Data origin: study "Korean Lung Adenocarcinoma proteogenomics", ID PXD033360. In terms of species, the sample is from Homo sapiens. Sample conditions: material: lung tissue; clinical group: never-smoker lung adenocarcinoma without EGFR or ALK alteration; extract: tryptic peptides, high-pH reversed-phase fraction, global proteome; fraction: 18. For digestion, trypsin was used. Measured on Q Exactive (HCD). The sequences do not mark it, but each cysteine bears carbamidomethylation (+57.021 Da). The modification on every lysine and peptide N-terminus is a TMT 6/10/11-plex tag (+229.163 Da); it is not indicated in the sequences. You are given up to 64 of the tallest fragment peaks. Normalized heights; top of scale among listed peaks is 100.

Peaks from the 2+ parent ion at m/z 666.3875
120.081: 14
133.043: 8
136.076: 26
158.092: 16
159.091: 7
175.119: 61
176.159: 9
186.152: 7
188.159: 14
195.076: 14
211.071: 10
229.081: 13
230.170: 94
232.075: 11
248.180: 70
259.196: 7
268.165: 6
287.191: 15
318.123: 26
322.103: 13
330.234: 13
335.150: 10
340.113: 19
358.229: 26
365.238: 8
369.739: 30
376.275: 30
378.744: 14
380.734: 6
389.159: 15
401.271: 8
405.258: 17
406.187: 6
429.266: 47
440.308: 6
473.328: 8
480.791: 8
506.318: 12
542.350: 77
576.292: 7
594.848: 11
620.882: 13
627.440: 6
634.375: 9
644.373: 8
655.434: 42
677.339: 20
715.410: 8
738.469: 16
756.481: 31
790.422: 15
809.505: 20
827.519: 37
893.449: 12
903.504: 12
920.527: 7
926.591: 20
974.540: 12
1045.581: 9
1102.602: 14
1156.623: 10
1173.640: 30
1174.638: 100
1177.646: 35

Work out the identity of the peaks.
y1 +R = 175.119, y2 +C = 335.150, y3 +A = 406.187, y5 +AV = 576.292, y6 +T = 677.339, y7 +I = 790.422, y8 +L = 903.504, y9 +A = 974.540, y10 +A = 1045.581, b1 +G = 287.191, b2 +A = 358.229, b3 +A = 429.266, b4 +L = 542.350, b5 +I = 655.434, b6 +T = 756.481, b7 +A = 827.519, b8 +V = 926.591, y1-NH3 = 158.092, y2-NH3 = 318.123, y3-NH3 = 389.159, b6-H2O = 738.469, b7-H2O = 809.505, a1 = 259.196, a2 = 330.234, a3 = 401.271, a5 = 627.440, internal AC = 232.075, imm C(cam) = 133.043, whole tag = 230.170

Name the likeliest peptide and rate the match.
#1 GAALITAVACR (0.99)

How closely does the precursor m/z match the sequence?
The computed m/z is 666.3870; the error is therefore +0.8 ppm.